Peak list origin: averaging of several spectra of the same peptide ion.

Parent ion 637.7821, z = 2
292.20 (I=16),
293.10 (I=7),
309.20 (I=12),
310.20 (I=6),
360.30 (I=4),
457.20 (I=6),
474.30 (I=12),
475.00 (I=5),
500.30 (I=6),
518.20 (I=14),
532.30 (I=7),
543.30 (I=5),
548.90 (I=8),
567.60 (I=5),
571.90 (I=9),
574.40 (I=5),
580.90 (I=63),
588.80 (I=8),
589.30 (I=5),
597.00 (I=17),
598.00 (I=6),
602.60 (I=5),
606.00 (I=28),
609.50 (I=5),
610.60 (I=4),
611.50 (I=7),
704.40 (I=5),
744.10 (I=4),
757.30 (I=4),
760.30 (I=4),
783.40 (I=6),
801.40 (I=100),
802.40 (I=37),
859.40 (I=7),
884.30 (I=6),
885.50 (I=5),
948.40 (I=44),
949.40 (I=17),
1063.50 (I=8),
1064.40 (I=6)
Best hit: NPDM(+15.99)PADELEK - firm
Molecular formula: C52H83N13O22S
Share of listed intensity explained: 68%
Residues whose order the peaks leave open: A6-D7, E8-K11
Assignments:
309.20 → b3-H2O
457.20 → b4-NH3
474.30 → b4
500.30 → y4-H2O
518.20 → y4
532.30 → y9^2
543.30 → a5
571.90 → y10-H2O^2
580.90 → y10^2
704.40 → y6
757.30 → b7
783.40 → y7-H2O
801.40 → y7
802.40 → y7 M+1
948.40 → y8
949.40 → y8 M+1
1063.50 → y9
1064.40 → y9 M+1

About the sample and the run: The sample material stems from Escherichia coli. Precursors were fragmented using CID. Fragment tolerance: 0.5 m/z.